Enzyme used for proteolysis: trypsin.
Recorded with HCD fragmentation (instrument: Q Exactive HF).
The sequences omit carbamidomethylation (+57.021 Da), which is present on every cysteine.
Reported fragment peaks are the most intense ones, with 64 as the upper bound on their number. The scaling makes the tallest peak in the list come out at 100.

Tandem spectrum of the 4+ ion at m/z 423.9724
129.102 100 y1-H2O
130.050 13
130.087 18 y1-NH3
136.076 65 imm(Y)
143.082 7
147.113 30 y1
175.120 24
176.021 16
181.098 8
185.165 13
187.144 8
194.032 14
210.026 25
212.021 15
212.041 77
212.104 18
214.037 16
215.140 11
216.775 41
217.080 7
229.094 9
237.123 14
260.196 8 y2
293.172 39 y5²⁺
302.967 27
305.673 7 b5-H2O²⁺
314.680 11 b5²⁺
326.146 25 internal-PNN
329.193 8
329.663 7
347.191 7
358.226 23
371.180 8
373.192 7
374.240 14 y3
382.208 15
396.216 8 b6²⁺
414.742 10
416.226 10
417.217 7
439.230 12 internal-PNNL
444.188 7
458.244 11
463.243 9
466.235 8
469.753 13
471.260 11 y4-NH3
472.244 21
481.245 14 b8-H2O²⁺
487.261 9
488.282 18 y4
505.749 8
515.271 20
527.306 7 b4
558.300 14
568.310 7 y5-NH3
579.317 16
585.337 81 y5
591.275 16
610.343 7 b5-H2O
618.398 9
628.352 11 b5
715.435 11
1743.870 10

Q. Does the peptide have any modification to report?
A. No, none to report.

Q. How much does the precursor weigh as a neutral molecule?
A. Neutral mass = 4 × (m/z − 1.00728) = 1691.860 Da.

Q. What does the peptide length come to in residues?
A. The peptide has 14 residues.

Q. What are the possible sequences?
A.
  RNKQTYSTEPNNLK - high

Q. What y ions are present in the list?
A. y1, y2, y3, y4 and y5.

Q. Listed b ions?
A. b4, b5 and b6.